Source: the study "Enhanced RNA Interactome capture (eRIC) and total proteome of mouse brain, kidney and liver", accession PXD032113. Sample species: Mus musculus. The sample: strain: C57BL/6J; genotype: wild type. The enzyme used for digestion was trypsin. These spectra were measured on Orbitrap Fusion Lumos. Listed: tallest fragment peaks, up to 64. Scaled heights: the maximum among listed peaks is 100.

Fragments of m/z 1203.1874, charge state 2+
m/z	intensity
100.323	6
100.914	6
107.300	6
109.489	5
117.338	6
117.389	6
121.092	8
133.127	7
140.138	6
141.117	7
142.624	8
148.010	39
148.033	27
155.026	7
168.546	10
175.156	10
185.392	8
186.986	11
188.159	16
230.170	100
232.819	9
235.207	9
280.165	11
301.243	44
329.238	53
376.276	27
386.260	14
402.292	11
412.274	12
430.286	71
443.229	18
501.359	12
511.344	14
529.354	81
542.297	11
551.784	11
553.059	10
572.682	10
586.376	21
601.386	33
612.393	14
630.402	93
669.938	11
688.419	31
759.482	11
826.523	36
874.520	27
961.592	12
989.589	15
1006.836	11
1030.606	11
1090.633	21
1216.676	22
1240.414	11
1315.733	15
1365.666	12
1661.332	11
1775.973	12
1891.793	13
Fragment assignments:
376.276  y(1)
601.386  y(4)
688.419  y(5)
874.520  y(7)
1030.606  y(9)
1216.676  y(11)
1315.733  y(12)
1775.973  y(16)
329.238  b(1)
430.286  b(2)
529.354  b(3)
630.402  b(4)
826.523  b(6)
989.589  b(7)
1090.633  b(8)
412.274  b(2)-H2O
511.344  b(3)-H2O
612.393  b(4)-H2O
301.243  a(1)
402.292  a(2)
501.359  a(3)
961.592  a(7)
230.170  tag ion
Likeliest peptide: (tmt)-VTVTPVYTVGEGVSVSAPGK(tmt)
Reliability: 0.99
Modifications: a TMT 6/10/11-plex tag on the N-terminus and a TMT 6/10/11-plex tag on K20 | Elemental formula: C103[13C]8H183N23[15N]2O33 | Calculated monoisotopic mass: 2404.3619 Da | Error: -0.7 ppm | Explained intensity: 65% | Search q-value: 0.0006 | Protein match: Collagen alpha-1(XIV) chain (Col14a1, Q80X19) | Protein's organism: Mus musculus | Measured neutral mass: 2404.360 Da